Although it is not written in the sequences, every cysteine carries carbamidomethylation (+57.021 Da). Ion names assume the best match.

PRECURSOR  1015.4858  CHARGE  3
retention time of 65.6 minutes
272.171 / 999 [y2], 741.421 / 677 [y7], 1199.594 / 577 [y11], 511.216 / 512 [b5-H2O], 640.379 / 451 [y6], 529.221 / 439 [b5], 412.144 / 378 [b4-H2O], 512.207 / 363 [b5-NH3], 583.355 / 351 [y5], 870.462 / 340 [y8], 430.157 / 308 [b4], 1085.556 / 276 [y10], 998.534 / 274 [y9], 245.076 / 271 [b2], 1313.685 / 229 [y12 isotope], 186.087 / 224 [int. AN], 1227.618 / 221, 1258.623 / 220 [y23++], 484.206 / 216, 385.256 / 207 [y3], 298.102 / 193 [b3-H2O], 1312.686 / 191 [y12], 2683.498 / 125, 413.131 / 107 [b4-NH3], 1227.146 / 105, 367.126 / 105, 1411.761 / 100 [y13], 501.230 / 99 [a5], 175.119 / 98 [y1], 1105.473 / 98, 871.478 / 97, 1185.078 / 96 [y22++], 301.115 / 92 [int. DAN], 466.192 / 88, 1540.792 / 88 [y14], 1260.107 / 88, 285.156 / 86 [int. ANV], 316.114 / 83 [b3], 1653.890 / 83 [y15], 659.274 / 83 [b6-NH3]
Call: EDANVFASAM[Oxidation]MHALEVLNSQETGPTLPR
P(correct): 50%
Also possible: EDANVFASAMM[Oxidation]HALEVLNSQETGPTLPR 45%
Same sequence; the site is what is uncertain.
Protein: Protein enabled homolog (ENAH, Q8N8S7)
Location: 95-122
Precursor neutral mass: 3043.436 Da

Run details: The sample was obtained from Homo sapiens. Proteins were subjected to digestion with trypsin. Acquisition: HCD on Q Exactive.